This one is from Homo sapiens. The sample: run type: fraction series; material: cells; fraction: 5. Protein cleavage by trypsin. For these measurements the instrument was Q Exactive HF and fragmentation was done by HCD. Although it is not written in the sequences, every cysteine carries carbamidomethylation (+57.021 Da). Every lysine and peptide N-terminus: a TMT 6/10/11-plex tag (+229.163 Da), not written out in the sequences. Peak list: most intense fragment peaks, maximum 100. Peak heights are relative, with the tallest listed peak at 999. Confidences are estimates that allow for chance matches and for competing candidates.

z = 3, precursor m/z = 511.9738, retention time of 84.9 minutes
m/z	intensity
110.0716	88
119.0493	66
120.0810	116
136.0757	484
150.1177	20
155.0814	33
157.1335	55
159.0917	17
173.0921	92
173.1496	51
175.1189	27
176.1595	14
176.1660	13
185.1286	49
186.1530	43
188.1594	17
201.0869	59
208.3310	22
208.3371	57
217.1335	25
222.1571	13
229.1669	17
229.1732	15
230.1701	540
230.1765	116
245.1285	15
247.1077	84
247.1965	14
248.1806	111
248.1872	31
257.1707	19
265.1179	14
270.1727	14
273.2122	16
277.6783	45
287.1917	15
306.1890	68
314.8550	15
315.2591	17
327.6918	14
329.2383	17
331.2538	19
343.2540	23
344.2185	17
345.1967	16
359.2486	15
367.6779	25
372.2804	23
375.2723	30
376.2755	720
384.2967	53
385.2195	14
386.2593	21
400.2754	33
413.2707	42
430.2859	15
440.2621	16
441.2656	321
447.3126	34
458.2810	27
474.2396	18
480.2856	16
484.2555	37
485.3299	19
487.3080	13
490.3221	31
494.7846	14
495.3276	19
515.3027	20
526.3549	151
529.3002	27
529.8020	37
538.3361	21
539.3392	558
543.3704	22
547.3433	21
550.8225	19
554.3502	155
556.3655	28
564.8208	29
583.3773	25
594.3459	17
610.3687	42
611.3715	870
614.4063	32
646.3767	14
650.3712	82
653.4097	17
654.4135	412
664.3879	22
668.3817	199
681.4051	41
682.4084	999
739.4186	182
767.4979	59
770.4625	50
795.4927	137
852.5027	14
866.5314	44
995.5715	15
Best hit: PNLGAIAEYK (almost certain)
Calculated mass: 1532.8968 Da
Share of listed intensity explained: 74%
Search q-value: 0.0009
Protein match: Structural maintenance of chromosomes protein 4 (SMC4, Q9NTJ3)
Location: 1088-1097
Neutral mass: 1532.900 Da
Stretches of unproven order: P1-N2
Annotated peaks: 376.28 y(1), 539.34 y(2), 270.17 y(2)++, 668.38 y(3), 739.42 y(4), 852.50 y(5), 441.27 b(2), 554.35 b(3), 611.37 b(4), 682.41 b(5), 795.49 b(6), 866.53 b(7), 995.57 b(8), 359.25 y(1)-NH3, 650.37 y(3)-H2O, 594.35 b(4)-NH3, 413.27 a(2), 526.35 a(3), 583.38 a(4), 654.41 a(5), 767.50 a(6), 157.13 internal AI-CO, 173.09 internal AE-CO, 185.13 internal AI, 201.09 internal AE, 136.08 immonium Y, 230.17 whole tag